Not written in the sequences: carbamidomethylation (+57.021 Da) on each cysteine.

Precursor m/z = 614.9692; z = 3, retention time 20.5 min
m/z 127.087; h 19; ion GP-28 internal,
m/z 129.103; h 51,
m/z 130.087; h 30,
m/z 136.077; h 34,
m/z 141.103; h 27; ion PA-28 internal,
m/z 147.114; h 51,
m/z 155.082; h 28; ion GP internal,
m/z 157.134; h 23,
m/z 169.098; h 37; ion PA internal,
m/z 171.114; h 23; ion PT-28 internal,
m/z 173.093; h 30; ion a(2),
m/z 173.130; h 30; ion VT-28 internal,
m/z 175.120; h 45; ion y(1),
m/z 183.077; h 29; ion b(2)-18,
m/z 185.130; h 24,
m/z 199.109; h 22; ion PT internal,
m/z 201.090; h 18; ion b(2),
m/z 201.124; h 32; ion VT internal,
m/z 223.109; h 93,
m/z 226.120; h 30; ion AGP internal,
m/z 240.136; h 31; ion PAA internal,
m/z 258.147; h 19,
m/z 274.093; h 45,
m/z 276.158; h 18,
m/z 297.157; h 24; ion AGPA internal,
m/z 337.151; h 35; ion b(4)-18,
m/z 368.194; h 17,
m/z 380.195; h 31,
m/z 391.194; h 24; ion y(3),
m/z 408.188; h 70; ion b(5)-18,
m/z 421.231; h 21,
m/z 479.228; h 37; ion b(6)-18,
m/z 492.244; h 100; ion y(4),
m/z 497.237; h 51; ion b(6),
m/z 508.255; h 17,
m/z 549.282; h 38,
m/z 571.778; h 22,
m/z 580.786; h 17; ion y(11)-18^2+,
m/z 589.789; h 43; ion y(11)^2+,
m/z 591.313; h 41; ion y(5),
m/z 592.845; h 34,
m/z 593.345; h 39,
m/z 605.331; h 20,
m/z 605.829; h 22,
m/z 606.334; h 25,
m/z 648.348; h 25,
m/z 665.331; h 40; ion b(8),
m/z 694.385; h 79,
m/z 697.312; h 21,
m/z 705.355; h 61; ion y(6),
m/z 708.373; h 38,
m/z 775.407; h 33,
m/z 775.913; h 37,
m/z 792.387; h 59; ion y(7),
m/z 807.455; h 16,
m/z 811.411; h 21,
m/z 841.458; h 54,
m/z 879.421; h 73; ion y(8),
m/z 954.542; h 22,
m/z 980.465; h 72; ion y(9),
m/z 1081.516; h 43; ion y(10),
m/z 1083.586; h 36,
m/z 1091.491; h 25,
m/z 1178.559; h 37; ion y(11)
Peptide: EAGPAAPAPTTSSNVTSER (almost certain, 99%)
Modifications: none
Chemical formula: C75H123N23O31
Precursor error: +5.5 ppm
Source protein: Myeloid cell nuclear differentiation antigen (MNDA, A0A9L0S3Z2)
Position in protein: 108-126
Organism: Equus caballus
Measured neutral mass: 1841.886 Da

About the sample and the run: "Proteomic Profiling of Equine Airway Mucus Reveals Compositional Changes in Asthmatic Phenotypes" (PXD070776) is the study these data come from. The sample is from Equus caballus. Recorded for this sample: material: airway mucus from bronchoalveolar lavage fluid; extract: Alcian Blue precipitated mucus pellet, FASP tryptic digest. Proteolysis was carried out with trypsin. Mass spectrometer: Q Exactive HF. Fragmentation method: HCD.